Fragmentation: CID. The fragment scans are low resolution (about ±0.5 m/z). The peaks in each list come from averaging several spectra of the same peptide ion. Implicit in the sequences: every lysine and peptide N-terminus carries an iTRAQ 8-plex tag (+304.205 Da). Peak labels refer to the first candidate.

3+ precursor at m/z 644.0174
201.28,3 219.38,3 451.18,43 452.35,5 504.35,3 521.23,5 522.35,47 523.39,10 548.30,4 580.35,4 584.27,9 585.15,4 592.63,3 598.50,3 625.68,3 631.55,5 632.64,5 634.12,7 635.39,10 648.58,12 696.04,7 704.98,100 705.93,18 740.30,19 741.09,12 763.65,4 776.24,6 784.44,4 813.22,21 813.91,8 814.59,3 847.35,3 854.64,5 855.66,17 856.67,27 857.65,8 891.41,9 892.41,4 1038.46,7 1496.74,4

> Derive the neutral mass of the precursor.
That works out to 1929.030 Da: (m/z − 1.00728) × 3.

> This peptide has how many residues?
Peptide length = 12 residues.

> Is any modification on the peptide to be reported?
Modifications to report: none.

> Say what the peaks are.
- y1, 451.18
- y2, 522.35
- y3, 635.39
- y4, 763.65
- b3, 548.30
- b6, 891.41
- b7, 1038.46
- b8^2+, 584.27
- b9^2+, 648.58
- b10^2+, 704.98
- b11^2+, 740.30
- y2-18, 504.35
- b10-18^2+, 696.04
- y1 isotope, 452.35
- y2 isotope, 523.39

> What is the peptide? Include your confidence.
1. GGEVEDFEQLAK (0.99)